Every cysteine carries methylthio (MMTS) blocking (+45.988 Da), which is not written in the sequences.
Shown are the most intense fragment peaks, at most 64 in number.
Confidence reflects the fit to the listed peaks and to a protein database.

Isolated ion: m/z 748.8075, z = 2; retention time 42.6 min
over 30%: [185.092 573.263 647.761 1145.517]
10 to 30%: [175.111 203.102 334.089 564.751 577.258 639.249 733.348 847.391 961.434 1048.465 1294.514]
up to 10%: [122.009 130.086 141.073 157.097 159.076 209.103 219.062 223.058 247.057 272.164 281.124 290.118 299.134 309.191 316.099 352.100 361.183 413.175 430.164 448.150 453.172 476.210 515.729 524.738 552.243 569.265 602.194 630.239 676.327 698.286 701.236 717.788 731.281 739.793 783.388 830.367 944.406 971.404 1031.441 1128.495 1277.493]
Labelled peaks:
int(GV): 157.10
b2-H2O: 185.09
b2: 203.10
int(CP-CO): 219.06
int(CP): 247.06
int(PSN-H2O): 281.12
int(PSN): 299.13
b3-H2O: 334.09
b3: 352.10
y3: 361.18
int(PSNN): 413.18
y4: 476.21
y10-H2O++: 515.73
y10++: 524.74
y11-NH3++: 564.75
int(PSNNGV): 569.27
y11++: 573.26
y5: 577.26
y12-NH3++: 639.25
y12++: 647.76
y6: 676.33
y13++: 698.29
y7: 733.35
y8-NH3: 830.37
y8: 847.39
y9-NH3: 944.41
y9: 961.43
y10-NH3: 1031.44
y10: 1048.47
y11-NH3: 1128.50
y11: 1145.52
y12-NH3: 1277.49
y12: 1294.51
Proposed peptides:
#1 TTCPSNNGVTDADR, very high, 99%
Modified residues: only the fixed ones
Molecular formula: C56H93N19O25S2
Monoisotopic mass: 1495.6031 Da
Matched intensity: 87%
Backbone bonds with an ion: 11 of 13
Protein: Venom allergen/ancylostoma secreted protein-like 1 isoform 3 (G4XWW5)
Cleavage: one end was not made by the enzyme
Residues the ladder does not order: A12-R14

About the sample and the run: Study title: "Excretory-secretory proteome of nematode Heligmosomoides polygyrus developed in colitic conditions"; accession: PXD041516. The material is from Heligmosomoides polygyrus bakeri. Digestion enzyme: trypsin. Acquisition was done on LTQ Orbitrap Elite.